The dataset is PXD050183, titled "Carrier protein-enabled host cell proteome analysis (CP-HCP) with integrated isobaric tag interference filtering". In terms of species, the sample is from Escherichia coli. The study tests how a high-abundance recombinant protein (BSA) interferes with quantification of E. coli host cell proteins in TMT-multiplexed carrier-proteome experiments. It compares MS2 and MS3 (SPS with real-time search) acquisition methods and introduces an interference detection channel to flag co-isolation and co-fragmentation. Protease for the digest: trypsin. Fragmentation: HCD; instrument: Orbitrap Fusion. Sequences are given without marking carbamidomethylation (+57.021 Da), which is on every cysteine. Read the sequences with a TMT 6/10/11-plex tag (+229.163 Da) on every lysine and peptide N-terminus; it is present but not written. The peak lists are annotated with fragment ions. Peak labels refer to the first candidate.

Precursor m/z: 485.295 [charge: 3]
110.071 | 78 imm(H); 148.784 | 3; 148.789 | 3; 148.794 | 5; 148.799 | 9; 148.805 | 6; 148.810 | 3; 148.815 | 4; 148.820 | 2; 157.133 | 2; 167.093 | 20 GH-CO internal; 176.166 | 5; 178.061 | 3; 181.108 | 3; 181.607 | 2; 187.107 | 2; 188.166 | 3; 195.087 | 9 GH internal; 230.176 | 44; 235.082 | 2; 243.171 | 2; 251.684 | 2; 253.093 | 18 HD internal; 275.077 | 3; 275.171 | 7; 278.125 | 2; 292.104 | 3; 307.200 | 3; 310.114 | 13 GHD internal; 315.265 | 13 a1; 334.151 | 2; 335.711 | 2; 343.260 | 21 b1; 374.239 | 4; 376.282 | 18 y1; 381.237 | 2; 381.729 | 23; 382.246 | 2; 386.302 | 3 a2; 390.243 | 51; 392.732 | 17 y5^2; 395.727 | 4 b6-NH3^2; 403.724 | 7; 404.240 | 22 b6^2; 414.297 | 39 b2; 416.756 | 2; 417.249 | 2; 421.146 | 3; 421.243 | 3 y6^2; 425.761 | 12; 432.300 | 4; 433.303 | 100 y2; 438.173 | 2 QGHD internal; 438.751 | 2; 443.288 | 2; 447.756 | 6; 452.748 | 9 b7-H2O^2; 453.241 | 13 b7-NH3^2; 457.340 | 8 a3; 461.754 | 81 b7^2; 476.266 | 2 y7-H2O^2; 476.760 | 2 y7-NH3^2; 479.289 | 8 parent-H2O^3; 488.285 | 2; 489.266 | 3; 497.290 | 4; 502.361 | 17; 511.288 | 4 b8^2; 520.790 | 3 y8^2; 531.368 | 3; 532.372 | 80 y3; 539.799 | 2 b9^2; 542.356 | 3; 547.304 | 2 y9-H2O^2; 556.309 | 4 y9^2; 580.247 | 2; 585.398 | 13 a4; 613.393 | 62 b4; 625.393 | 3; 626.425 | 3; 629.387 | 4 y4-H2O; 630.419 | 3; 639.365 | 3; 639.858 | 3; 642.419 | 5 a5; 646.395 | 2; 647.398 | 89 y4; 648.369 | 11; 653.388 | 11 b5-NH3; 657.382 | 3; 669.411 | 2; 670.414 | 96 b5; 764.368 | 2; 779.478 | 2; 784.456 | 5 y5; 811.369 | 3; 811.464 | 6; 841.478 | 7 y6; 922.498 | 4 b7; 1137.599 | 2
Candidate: IAAQGHDVGK
ID confidence: near certain, 99%
Mods: only the fixed ones; Calculated mass: 1452.8455 Da; Bonds covered: 8 of 9; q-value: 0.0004; Protein's organism: Escherichia coli; Observed mass: 1452.863 Da; Peptide ends: one end was not made by the enzyme; Residues the ladder does not order: A3-Q4